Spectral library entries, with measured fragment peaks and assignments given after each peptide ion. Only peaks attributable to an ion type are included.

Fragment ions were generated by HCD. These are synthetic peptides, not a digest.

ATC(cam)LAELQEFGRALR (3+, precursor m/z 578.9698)
(120.081,12) = immonium F,
(133.043,17) = immonium C(cam),
(145.097,12) = a2+,
(173.092,9) = b2+,
(175.119,13) = y1+,
(215.138,8) = int EL-CO,
(243.134,5) = int EL,
(246.127,15) = int C(cam)L-CO,
(274.120,5) = int C(cam)L,
(315.112,13) = b3-H2O+,
(333.123,5) = b3+,
(345.157,5) = int C(cam)LA,
(360.217,4) = y6++,
(488.769,4) = y8++,
(545.311,21) = y9++,
(572.964,5) = prec-H2O+++,
(600.831,4) = y10-H2O++,
(609.833,31) = y10++,
(645.352,100) = y11++,
(701.893,60) = y12++,
(781.909,55) = y13++
Reliability: very strong, 99%

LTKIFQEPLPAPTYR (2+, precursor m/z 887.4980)
(175.119,6) = y1+,
(215.139,4) = b2+,
(230.150,8) = int TK,
(325.223,5) = b3-H2O+,
(343.234,18) = b3+,
(428.324,3) = a4+,
(438.307,14) = b4-H2O+,
(456.318,35) = b4+,
(519.258,2) = y4-NH3+,
(536.282,17) = y4+,
(575.389,4) = a5+,
(585.380,3) = b5-H2O+,
(603.387,13) = b5+,
(607.322,2) = y5+,
(704.372,33) = y6+,
(714.424,4) = b6-NH3+,
(731.446,11) = b6+,
(780.432,24) = y13++,
(817.456,3) = y7+,
(830.956,8) = y14++,
(842.477,6) = b7-H2O+,
(860.486,26) = b7+,
(878.496,8) = prec-H2O++,
(878.996,14) = prec-H2O++ M+1,
(914.509,100) = y8+,
(1043.552,31) = y9+,
(1070.621,11) = b9+,
(1153.598,2) = y10-H2O+,
(1154.594,6) = y10-NH3+,
(1171.610,27) = y10+,
(1238.715,5) = b11+,
(1318.679,53) = y11+,
(1431.767,19) = y12+
Reliability: very strong, 99%

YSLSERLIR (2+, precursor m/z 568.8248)
(112.087,5) = immonium R-NH3,
(136.076,100) = immonium Y,
(158.093,5) = y1-NH3+,
(173.129,10) = int SL-CO,
(175.119,60) = y1+,
(201.123,4) = int SL,
(223.108,33) = a2+,
(233.092,8) = b2-H2O+,
(251.103,22) = b2+,
(279.198,21) = y4++,
(288.203,5) = y2+,
(346.176,6) = b3-H2O+,
(387.235,4) = y6++,
(401.287,10) = y3+,
(435.264,4) = y7-NH3++,
(443.777,8) = y7++,
(487.294,14) = y8++,
(540.363,7) = y4-NH3+,
(559.820,31) = prec-H2O++,
(669.406,9) = y5-NH3+,
(736.363,10) = b6+,
(756.437,38) = y6-NH3+,
(773.463,4) = y6+,
(821.453,6) = a7+,
(849.449,8) = b7+,
(869.521,20) = y7-NH3+,
(934.536,13) = a8+,
(956.553,29) = y8-NH3+,
(962.530,8) = b8+
Reliability: very strong, 99%